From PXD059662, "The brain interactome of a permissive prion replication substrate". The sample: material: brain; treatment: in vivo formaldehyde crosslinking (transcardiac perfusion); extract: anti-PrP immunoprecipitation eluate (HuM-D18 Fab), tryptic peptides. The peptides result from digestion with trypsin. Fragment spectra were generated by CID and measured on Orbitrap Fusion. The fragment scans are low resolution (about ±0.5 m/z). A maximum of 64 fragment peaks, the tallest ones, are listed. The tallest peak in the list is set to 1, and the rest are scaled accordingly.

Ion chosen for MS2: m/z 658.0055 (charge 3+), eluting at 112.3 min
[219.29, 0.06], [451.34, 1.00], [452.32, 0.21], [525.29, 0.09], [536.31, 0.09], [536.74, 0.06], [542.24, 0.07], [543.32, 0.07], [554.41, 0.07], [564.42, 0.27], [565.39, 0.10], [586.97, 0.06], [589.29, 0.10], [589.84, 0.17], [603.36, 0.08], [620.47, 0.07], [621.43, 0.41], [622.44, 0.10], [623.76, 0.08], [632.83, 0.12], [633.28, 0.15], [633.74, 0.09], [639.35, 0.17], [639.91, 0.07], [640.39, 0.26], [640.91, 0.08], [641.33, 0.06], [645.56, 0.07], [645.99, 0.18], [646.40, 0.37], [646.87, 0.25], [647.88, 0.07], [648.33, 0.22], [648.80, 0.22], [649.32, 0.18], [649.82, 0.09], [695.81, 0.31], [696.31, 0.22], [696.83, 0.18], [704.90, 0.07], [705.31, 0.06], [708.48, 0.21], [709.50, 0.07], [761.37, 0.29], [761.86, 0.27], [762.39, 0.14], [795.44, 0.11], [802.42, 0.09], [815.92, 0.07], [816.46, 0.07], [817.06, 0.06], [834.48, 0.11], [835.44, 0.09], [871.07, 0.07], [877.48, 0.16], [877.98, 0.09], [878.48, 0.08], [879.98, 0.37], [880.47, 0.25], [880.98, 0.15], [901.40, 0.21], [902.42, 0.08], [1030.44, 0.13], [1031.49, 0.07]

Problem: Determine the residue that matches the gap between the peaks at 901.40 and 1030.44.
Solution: The match is glutamate (E): gap 129.04, residue mass 129.04.

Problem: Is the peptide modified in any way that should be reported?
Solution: The answer is yes: an iTRAQ 8-plex tag on K15.

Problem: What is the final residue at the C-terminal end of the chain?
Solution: K (lysine).

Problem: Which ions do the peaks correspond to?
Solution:
451.34	y1 +K[iTRAQ8plex]
564.42	y2 +L
621.43	y3 +G
708.48	y4 +S
795.44	y5 +S
536.31	y7^2 +EF
815.92	y12^2
879.98	y13^2 +Q
542.24	b5
802.42	b7 +EM
901.40	b8 +V
1030.44	b9 +E
589.29	b10^2 +F
633.28	b11^2 +S
704.90	b13^2 +SG
761.37	b14^2 +L
871.07	y13-H2O^2
525.29	b5-NH3
623.76	b11-H2O^2
695.81	b13-H2O^2
452.32	y1 isotope
565.39	y2 isotope
622.44	y3 isotope
709.50	y4 isotope
902.42	b8 isotope
1031.49	b9 isotope

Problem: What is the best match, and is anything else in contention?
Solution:
- NVQAEEMVEFSSGLK[iTRAQ8plex] [near certain, 99%]

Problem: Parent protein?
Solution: ATP synthase F(1) complex subunit alpha, mitochondrial (Atp5f1a, Q03265), residues 89 to 103.